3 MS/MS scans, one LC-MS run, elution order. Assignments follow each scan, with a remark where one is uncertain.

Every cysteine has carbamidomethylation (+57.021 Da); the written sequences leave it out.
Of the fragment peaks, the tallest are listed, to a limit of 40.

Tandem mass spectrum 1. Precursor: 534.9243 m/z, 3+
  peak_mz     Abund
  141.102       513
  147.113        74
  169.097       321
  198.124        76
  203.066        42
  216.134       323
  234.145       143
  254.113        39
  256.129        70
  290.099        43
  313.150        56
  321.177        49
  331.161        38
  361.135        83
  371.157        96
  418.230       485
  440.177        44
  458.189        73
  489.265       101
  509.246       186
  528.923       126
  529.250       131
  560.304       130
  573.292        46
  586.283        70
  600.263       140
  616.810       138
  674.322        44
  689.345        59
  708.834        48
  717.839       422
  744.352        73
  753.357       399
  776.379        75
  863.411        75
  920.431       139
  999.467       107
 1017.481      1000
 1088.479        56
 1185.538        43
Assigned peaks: -
Proposed peptide: unidentified

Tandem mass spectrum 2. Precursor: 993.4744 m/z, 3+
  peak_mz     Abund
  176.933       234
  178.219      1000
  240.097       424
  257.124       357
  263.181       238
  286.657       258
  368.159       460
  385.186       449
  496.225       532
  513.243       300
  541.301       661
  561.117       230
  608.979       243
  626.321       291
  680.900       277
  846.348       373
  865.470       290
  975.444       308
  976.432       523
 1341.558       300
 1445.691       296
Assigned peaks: -
Proposed peptide: no peptide assigned

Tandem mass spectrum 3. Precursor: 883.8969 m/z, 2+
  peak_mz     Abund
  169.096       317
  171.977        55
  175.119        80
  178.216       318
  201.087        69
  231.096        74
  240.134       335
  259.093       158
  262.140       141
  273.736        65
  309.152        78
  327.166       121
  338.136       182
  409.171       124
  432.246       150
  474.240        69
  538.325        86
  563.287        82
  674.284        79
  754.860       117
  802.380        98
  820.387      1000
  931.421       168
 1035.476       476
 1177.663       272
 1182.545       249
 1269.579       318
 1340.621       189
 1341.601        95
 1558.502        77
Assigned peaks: -
Proposed peptide: unknown

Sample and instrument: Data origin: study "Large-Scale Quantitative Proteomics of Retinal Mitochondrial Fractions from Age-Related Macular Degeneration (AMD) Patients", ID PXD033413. The specimen is from Homo sapiens. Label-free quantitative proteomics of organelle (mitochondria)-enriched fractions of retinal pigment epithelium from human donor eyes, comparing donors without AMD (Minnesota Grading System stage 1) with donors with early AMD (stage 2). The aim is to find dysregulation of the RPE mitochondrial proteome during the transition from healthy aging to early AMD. The sample: material: retinal pigment epithelium, organelle-enriched fraction; clinical group: no AMD (Minnesota Grading System stage 1). The proteins underwent trypsin digestion. Measurements were performed with Orbitrap Fusion Lumos as the instrument.